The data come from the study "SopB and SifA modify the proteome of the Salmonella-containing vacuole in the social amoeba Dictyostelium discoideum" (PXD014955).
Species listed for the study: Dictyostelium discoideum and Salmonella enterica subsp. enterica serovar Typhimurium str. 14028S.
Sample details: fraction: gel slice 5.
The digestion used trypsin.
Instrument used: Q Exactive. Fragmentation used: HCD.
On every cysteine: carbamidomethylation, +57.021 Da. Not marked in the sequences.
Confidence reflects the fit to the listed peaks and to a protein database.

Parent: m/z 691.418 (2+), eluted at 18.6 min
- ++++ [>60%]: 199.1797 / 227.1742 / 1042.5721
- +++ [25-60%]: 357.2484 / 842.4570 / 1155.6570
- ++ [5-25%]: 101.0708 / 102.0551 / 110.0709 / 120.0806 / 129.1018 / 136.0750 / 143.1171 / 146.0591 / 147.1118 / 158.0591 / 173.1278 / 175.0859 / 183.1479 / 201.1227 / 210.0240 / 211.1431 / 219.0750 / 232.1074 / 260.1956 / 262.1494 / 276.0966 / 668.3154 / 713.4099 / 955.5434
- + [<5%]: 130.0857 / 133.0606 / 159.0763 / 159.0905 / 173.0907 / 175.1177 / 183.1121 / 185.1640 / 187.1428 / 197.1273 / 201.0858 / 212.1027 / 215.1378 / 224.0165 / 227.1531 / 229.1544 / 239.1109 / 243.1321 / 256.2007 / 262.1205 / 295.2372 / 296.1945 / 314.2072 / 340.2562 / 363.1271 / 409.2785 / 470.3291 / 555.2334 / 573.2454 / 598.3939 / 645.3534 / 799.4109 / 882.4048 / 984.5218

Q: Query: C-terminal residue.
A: K, that is, lysine.

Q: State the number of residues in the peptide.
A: 12 amino acid residues.

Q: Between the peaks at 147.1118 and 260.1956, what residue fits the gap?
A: Gap: 113.0838 | Match: leucine or isoleucine (L/I) | Residue mass: 113.0841

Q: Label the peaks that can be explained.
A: 199.18 -> a2, 227.17 -> b2, 1042.57 -> y9, 357.25 -> y3, 1155.66 -> y10, 842.46 -> y7, 201.12 -> internal-IS, 955.54 -> y8, 147.11 -> y1, 129.10 -> y1-H2O, 183.15 -> internal-LP-CO, 713.41 -> y6, 260.20 -> y2, 102.06 -> immonium E, 173.13 -> internal-IS-CO, 101.07 -> immonium Q, 211.14 -> internal-LP, 296.19 -> internal-LIS-H2O, 598.39 -> y5, 215.14 -> internal-LE-CO, 314.21 -> internal-LIS, 470.33 -> y4, 130.09 -> y1-NH3, 409.28 -> b4-H2O, 243.13 -> internal-LE, 183.11 -> internal-IS-H2O, 340.26 -> b3

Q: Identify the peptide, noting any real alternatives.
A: ILISLEDQLPIK
Certainty: 0.99
Lower-ranked matches: nothing close

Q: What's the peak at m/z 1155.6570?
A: Assignment for m/z 1155.6570: y10, i.e. the last 10 residues (ISLEDQLPIK), charge 1+.

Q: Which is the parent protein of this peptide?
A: Uncharacterized protein (DDB_G0268236, Q55F70, Dictyostelium discoideum), residues 148 to 159.